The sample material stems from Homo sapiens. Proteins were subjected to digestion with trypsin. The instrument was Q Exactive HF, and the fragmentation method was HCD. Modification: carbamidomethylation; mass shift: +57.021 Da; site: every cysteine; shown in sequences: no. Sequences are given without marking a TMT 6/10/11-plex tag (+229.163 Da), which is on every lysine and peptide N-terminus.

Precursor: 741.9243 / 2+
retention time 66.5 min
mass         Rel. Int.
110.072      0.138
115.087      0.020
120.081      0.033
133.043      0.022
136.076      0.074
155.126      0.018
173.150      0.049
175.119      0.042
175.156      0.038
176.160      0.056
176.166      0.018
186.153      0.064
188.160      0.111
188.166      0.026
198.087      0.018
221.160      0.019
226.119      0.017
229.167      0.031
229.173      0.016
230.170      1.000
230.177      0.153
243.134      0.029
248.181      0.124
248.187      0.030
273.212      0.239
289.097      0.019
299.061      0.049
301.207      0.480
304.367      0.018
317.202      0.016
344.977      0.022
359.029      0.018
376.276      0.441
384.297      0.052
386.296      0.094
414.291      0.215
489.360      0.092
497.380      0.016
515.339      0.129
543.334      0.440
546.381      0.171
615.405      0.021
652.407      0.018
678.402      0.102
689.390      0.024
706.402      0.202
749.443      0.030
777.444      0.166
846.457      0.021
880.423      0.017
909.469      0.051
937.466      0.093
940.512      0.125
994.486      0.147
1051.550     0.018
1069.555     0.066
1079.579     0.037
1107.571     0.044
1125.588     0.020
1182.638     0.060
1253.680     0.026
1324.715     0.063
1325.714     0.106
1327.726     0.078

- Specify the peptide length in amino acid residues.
  Residue count: 9.

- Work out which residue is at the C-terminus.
  K = lysine.

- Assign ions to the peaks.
  376.28 (y1+ +K); 489.36 (y2+ +I); 546.38 (y3+ +G); 940.51 (y6+ +YAC); 1069.56 (y7+ +E); 1182.64 (y8+ +L); 301.21 (b1+ +A); 414.29 (b2+ +L); 543.33 (b3+ +E); 706.40 (b4+ +Y); 937.47 (b6+ +AC); 994.49 (b7+ +G); 1107.57 (b8+ +I); 689.39 (y4-NH3+); 1051.55 (y7-H2O+); 273.21 (a1+); 386.30 (a2+); 515.34 (a3+); 678.40 (a4+); 909.47 (a6+); 1079.58 (a8+); 243.13 (int LE); 289.10 (int ACG); 133.04 (immonium C(cam)); 136.08 (immonium Y); 230.17 (whole tag)

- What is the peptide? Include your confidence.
  ALEYACGIK
Posterior probability: 99%